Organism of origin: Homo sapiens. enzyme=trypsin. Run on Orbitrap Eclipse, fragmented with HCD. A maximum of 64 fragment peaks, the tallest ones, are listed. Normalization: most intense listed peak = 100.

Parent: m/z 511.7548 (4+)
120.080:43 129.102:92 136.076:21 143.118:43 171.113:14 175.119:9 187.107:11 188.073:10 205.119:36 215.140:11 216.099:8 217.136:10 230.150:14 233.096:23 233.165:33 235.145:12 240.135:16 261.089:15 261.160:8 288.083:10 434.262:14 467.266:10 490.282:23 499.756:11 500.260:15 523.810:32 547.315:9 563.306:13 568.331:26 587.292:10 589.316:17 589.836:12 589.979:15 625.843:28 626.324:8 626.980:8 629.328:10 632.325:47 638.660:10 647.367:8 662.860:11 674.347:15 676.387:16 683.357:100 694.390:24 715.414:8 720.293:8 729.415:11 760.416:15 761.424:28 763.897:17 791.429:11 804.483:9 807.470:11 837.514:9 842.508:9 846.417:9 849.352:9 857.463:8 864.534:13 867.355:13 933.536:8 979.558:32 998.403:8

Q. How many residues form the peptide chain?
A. The peptide has 17 residues.

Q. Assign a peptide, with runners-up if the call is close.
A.
#1 MEEKSDFMLEKLETKSV (prob. 99%)

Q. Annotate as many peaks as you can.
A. [(120.080, "F immonium"), (187.107, "y(2)-H2O"), (205.119, "y(2)"), (233.096, "a(2)"), (261.089, "b(2)"), (434.262, "y(4)"), (467.266, "y(8)^2"), (523.810, "y(9)^2"), (563.306, "y(5)"), (662.860, "y(11)^2"), (676.387, "y(6)"), (720.293, "b(6)"), (763.897, "y(13)^2"), (804.483, "y(7)"), (849.352, "b(7)-H2O"), (867.355, "b(7)"), (933.536, "y(8)"), (998.403, "b(8)")]

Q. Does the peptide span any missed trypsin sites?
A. Uncut after K4, K11 and K15; total 3.

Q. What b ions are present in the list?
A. b2, b6, b7 and b8.

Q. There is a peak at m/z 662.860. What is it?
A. m/z 662.860 is identified as y(11)^2, representing the last 11 residues (FMLEKLETKSV), charge 2+.

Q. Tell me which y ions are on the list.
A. y2, y4, y5, y6, y7, y8, y9, y11 and y13.